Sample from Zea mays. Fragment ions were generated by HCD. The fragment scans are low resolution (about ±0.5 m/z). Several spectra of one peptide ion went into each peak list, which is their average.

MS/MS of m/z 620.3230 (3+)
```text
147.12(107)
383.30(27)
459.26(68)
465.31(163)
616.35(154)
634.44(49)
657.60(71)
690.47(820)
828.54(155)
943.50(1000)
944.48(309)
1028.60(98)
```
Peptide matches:
1. DIVHSEFDILGSSVNVK, 90%
Formula: C82H131N21O28
Bonds covered: 7 of 16
Stretches of unproven order: D1-H4, S5-F7, G11-S12, V14-V16
Annotation: 147.12 y1; 459.26 y4; 690.47 y7; 465.31 b4; 828.54 b7; 943.50 b8; 657.60 b12^2; 616.35 y6-17; 1028.60 a9; 944.48 b8+i